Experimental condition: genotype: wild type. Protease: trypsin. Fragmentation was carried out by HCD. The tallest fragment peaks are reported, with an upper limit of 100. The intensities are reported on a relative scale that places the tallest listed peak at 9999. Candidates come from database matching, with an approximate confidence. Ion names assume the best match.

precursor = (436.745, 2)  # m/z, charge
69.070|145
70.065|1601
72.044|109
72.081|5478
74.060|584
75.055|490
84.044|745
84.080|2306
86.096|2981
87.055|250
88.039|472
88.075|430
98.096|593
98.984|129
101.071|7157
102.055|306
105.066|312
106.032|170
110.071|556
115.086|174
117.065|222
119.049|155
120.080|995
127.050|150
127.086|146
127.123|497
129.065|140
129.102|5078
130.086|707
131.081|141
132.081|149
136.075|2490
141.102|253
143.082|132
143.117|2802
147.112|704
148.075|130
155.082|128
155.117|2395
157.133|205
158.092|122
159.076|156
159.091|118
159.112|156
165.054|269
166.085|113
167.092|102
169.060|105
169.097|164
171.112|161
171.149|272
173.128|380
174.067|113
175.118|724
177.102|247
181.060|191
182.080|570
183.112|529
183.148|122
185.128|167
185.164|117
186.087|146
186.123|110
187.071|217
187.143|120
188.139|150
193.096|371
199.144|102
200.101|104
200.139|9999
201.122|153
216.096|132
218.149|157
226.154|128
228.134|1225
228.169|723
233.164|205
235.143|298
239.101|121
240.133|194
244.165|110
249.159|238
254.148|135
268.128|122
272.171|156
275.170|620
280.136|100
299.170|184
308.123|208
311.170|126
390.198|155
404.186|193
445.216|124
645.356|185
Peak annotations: 72.081 (imm V); 84.080 (imm K-NH3); 86.096 (imm L/I); 88.039 (imm D); 101.071 (a1+); 115.086 (int(AA-CO)); 129.065 (b1+); 129.102 (y1-H2O+); 130.086 (y1-NH3+); 143.082 (int(AA)); 143.117 (int(VA-CO)); 147.112 (y1+); 157.133 (int(AL-CO)); 171.112 (int(VA)); 185.128 (int(AL)); 200.139 (a2+); 201.122 (y2-NH3+); 218.149 (y2+); 228.134 (b2+); 275.170 (y3+); 299.170 (b3+); 390.198 (y4+); 645.356 (y7+)
Possible peptides:
1. [+57.0215]-AVAALDGAK [75%]